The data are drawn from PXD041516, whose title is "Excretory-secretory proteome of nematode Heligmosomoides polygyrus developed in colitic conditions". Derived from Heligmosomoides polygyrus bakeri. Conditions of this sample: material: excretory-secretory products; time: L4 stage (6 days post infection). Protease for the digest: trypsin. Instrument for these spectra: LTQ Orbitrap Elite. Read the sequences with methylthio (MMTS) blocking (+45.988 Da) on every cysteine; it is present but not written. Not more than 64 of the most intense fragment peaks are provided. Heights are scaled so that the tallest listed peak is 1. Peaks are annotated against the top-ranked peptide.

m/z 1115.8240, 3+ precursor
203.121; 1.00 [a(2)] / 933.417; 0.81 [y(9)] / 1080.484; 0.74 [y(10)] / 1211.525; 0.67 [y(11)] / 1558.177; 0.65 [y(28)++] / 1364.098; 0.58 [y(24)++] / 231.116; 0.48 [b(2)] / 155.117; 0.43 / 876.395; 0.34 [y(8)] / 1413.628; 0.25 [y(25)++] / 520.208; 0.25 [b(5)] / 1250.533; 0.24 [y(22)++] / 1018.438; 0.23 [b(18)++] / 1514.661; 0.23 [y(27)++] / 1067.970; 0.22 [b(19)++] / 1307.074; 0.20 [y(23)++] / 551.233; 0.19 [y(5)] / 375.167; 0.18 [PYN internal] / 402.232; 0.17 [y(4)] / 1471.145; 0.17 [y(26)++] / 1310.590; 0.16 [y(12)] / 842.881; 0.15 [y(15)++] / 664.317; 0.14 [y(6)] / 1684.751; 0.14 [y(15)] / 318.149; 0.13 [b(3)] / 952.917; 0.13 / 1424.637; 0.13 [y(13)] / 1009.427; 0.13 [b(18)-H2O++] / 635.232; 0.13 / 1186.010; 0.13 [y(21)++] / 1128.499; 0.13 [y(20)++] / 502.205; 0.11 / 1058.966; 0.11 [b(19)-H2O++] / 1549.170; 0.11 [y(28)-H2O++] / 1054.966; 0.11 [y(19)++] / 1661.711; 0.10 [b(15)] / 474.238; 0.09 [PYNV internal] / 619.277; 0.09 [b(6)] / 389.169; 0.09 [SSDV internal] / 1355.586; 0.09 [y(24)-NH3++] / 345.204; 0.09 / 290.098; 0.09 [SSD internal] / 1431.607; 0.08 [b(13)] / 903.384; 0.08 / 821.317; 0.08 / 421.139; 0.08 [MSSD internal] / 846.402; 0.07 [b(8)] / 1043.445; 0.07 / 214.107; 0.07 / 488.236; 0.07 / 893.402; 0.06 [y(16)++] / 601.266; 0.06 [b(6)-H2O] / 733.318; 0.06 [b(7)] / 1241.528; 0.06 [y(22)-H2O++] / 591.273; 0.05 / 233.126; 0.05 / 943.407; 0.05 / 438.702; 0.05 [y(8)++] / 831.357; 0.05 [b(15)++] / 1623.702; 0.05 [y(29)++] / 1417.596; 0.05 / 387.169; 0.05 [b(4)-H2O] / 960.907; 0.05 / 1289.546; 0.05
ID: VMSSDVNLEDFHGETPYNVMFGPDICGPTK
Assignment confidence: 99%
Modified residues: only the fixed ones
Intensity explained: 87%
Bond coverage: 23 of 29
Source protein: Calreticulin (crt, Q0VJ74)
Position in protein: 109-138
Precursor neutral mass: 3344.450 Da
Order not fixed by the main ion series: H12-G13, P16-Y17, P23-D24, G27-K30